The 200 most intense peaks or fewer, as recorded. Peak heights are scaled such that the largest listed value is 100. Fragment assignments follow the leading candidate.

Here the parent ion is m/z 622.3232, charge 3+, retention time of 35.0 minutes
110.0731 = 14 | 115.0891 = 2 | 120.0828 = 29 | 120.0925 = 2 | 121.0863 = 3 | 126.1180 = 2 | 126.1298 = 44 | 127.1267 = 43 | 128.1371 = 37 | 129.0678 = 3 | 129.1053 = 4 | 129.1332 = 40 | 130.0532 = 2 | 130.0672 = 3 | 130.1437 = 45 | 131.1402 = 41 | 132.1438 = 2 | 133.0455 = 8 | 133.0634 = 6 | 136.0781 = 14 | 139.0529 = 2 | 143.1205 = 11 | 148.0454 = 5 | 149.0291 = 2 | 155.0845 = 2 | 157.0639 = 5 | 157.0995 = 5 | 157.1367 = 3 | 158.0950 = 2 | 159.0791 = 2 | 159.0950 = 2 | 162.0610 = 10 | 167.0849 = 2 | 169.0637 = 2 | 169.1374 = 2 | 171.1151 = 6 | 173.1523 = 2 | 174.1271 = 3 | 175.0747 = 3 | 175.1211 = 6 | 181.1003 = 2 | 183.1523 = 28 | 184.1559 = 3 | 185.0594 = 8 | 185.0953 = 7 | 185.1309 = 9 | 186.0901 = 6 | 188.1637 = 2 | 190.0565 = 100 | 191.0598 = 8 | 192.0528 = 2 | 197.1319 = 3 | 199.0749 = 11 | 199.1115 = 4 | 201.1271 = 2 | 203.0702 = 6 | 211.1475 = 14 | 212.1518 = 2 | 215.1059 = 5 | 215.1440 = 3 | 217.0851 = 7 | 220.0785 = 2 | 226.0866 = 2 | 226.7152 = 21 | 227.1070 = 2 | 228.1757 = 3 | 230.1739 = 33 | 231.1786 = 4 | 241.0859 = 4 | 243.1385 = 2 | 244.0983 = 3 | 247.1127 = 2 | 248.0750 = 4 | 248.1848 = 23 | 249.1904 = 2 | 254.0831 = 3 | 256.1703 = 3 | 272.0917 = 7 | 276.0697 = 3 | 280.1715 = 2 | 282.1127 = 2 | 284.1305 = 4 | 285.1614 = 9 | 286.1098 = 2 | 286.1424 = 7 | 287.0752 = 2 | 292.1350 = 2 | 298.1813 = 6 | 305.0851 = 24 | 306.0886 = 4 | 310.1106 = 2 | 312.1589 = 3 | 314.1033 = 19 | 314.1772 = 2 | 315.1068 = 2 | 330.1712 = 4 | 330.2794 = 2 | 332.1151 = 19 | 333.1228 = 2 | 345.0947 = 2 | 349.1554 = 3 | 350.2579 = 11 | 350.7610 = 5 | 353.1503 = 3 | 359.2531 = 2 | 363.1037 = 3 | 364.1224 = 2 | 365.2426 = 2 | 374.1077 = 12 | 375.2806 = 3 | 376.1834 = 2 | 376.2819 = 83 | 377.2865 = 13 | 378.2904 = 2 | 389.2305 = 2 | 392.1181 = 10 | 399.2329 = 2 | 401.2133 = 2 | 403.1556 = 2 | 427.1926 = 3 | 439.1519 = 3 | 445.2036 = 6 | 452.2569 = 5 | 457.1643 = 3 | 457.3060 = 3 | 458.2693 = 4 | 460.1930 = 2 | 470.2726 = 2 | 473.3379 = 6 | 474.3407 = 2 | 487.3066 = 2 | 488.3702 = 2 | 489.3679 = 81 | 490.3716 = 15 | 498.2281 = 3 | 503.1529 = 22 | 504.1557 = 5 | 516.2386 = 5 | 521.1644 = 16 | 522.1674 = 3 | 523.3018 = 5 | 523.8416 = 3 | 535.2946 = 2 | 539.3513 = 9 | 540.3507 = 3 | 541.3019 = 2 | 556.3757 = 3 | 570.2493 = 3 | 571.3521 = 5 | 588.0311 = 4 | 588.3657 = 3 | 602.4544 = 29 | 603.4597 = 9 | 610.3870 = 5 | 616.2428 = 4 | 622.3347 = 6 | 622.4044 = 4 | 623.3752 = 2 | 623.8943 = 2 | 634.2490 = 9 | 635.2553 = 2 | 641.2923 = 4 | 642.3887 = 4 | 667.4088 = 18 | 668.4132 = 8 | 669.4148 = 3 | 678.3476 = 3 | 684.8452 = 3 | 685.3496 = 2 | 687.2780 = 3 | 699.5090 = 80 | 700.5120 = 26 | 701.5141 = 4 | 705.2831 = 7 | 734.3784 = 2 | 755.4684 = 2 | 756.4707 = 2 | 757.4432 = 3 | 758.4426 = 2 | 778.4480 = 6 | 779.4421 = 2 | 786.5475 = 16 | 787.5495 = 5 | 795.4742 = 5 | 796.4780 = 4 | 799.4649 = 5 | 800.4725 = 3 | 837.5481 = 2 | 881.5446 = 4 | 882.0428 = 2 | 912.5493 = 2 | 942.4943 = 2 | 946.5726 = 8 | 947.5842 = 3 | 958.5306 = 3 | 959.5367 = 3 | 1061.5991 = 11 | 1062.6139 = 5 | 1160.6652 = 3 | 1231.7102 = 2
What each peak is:
y1 +K[+229.1629]	376.2819
y2 +L	489.3679
y3 +L	602.4544
y4 +P	699.5090
y4++	350.2579
y5 +S	786.5475
y6 +C[+57.0215]	946.5726
y7 +D	1061.5991
y8 +V	1160.6652
y9 +A	1231.7102
b1 +[+42.0106]-M[+15.9949]	190.0565
b2 +D	305.0851
b3 +S	392.1181
b4 +E	521.1644
b5 +I	634.2490
b6 +A	705.2831
y1-NH3	359.2531
b2-CH4SO	241.0859
b2-H2O	287.0752
b3-H2O	374.1077
b4-CH4SO	457.1643
b4-H2O	503.1529
b5-CH4SO	570.2493
b5-H2O	616.2428
b6-CH4SO	641.2923
b6-H2O	687.2780
a1	162.0610
a3	364.1224
internal-AV-CO	143.1205
internal-SP-CO	157.0995
internal-IA-CO	157.1367
internal-SP-H2O	167.0849
internal-AV	171.1151
internal-DS-CO	175.0747
internal-PL-CO	183.1523
internal-DS-H2O	185.0594
internal-SP	185.0953
internal-IA	185.1309
internal-SE-H2O	199.0749
internal-DS	203.0702
internal-PL	211.1475
internal-VD	215.1059
internal-EI-CO	215.1440
internal-SE	217.0851
internal-C[+57.0215]S-CO	220.0785
internal-EI	243.1385
internal-C[+57.0215]S	248.0750
internal-DC[+57.0215]	276.0697
internal-SPL-H2O	280.1715
internal-AVD	286.1424
internal-SPL	298.1813
internal-SEI-H2O	312.1589
internal-DSE-H2O	314.1033
internal-EIA	314.1772
internal-SEI	330.1712
internal-DSE	332.1151
internal-DC[+57.0215]S-H2O	345.0947
internal-DC[+57.0215]S	363.1037
internal-IAVD	399.2329
internal-SEIA	401.2133
internal-DSEI	445.2036
immonium C(cam)	133.0455
tag ion	230.1739
reporter	126.1180
reporter	126.1298
reporter	127.1267
reporter	128.1371
reporter	129.1332
reporter	130.1437
reporter	131.1402
reporter M+1	132.1438
internal-PL-CO M+1	184.1559
b1 M+1	191.0598
internal-PL M+1	212.1518
tag ion M+1	231.1786
b2 M+1	306.0886
internal-DSE-H2O M+1	315.1068
internal-DSE M+1	333.1228
y4++ M+1	350.7610
y1 M+1	377.2865
y1 M+2	378.2904
y2 M+1	490.3716
b4-H2O M+1	504.1557
b4 M+1	522.1674
y3 M+1	603.4597
b5 M+1	635.2553
y4 M+1	700.5120
y4 M+2	701.5141
y5 M+1	787.5495
y6 M+1	947.5842
y7 M+1	1062.6139
Peptide call: [+42.0106]-M[+15.9949]DSEIAVDC[+57.0215]SPLLK[+229.1629] (99%)
Precursor error: +17.0 ppm | Intensity explained: 73% | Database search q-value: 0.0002 | Precursor neutral mass: 1863.948 Da

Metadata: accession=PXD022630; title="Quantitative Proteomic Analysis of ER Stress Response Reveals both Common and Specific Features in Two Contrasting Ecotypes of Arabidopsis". Biological source: Arabidopsis thaliana. Experimental condition: material: whole seedlings. Digestion enzyme: trypsin. Spectra from Q Exactive, fragmentation method HCD.